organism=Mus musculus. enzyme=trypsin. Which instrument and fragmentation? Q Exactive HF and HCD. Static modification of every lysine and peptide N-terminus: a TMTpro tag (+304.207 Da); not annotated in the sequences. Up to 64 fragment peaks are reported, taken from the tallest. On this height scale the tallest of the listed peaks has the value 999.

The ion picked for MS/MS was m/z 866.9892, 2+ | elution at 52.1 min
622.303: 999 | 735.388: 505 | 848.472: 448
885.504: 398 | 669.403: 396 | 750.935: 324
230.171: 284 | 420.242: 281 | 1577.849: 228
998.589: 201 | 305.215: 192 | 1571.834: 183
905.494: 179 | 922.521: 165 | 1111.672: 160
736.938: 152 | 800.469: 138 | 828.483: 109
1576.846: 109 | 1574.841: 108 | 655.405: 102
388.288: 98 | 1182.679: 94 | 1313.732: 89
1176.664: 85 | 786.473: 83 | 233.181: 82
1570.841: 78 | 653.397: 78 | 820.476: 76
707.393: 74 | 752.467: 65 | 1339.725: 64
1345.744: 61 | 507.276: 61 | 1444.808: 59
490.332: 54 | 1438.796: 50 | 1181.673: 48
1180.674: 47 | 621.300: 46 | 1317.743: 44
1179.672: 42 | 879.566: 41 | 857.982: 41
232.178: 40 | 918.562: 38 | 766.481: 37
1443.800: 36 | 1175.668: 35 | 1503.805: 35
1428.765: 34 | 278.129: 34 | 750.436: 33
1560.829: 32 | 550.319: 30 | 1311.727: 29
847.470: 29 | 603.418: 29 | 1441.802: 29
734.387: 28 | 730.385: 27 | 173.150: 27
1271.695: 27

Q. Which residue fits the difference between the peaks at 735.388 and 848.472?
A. Gap: 113.084 | Match: leucine or isoleucine (L/I) | Residue mass: 113.084

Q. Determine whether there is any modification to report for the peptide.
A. No.

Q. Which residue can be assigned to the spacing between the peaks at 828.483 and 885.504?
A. Gap 57.021: glycine (G), residue mass 57.021.

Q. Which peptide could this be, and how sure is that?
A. DSDILGKYVD
How sure: secure

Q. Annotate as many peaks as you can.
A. 622.30 b3, 735.39 b4, 848.47 b5, 885.50 y5, 669.40 b7++, 750.94 b8++, 420.24 b1, 998.59 y6, 305.22 whole tag, 905.49 b6, 1111.67 y7, 800.47 b9++, 828.48 y4, 1313.73 y9, 653.40 int GKY, 820.48 a5, 707.39 a4, 752.47 int GKYV, 507.28 b2, 490.33 int GK, 857.98 p-H2O++, 766.48 int LGKY, 603.42 int LGK

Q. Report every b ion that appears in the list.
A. b1, b2, b3, b4, b5, b6, b7, b8 and b9.

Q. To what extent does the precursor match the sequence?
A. Since the calculated m/z is 866.9843, the error works out to +5.7 ppm.

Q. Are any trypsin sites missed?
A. Missed sites: 1, after K7.